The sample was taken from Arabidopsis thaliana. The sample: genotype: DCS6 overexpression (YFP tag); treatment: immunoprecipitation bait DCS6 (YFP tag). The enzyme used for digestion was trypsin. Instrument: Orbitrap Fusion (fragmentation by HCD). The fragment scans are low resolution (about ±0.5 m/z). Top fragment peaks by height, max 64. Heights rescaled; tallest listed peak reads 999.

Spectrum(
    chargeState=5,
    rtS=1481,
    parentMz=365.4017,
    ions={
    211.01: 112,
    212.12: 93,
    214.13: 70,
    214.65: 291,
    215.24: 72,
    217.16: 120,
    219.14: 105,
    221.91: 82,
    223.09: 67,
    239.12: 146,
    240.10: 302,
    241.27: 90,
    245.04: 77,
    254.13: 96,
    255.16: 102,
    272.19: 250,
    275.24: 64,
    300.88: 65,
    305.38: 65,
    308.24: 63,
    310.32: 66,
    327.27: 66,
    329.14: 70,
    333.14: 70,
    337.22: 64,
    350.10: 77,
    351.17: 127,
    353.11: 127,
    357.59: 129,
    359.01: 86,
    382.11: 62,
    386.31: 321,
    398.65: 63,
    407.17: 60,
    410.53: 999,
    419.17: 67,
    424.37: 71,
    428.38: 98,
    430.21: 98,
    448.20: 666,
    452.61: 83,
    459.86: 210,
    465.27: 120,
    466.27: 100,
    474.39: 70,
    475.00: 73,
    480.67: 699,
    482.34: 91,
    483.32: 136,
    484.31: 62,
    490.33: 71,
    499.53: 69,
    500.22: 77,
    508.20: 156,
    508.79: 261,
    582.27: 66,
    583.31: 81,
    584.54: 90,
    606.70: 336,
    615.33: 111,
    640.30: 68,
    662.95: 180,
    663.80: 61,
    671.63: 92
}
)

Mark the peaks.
[(410.53, "y12+++"), (480.67, "y14+++"), (448.20, "y13+++"), (386.31, "y8++"), (240.10, "b2-NH3+"), (272.19, "y2+"), (459.86, "y9++"), (508.20, "y10++"), (239.12, "b2-H2O+"), (465.27, "b4-NH3+"), (255.16, "y2-NH3+"), (428.38, "y3+"), (254.13, "y2-H2O+"), (671.63, "y13++"), (482.34, "b4+"), (582.27, "y5-H2O+")]

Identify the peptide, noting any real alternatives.
QQKPLGRPFGGGGDRPR - near certain, 99%